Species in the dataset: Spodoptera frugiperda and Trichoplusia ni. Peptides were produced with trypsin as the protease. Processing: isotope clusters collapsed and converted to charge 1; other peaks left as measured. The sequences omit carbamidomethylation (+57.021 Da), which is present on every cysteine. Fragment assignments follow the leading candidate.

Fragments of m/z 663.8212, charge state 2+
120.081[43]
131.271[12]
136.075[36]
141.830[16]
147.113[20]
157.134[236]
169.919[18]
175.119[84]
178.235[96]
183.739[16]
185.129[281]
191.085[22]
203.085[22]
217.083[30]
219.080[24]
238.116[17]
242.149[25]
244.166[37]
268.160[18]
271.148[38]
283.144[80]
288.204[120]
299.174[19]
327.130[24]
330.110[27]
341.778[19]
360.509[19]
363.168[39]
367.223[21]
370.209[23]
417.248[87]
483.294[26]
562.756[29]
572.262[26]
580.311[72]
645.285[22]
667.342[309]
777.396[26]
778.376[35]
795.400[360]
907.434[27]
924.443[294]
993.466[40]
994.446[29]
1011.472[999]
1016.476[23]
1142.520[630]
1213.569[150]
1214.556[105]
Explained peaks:
m/z 175.119: y1
m/z 288.204: y2
m/z 417.248: y3
m/z 580.311: y4
m/z 667.342: y5
m/z 795.400: y6
m/z 924.443: y7
m/z 1011.472: y8
m/z 1142.520: y9
m/z 1213.569: y10
m/z 185.129: b2
m/z 777.396: y6-H2O
m/z 778.376: y6-NH3
m/z 993.466: y8-H2O
m/z 994.446: y8-NH3
m/z 562.756: y9-H2O²⁺
m/z 157.134: a2
m/z 191.085: internal-MS-CO
m/z 203.085: internal-AM
m/z 217.083: internal-SE
m/z 219.080: internal-MS
m/z 136.075: Y immonium
ID: LAMSEQSYELR
Conf.: 99%
Modified residues: none | Explained intensity: 82% | Bond coverage: 10 of 10 | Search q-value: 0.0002 | Protein match: non-specific serine/threonine protein kinase (LOC113498229, A0A7E5W023) | Position in protein: 1447-1457 | Species: Trichoplusia ni | Observed mass: 1325.628 Da | Order taken from the database: none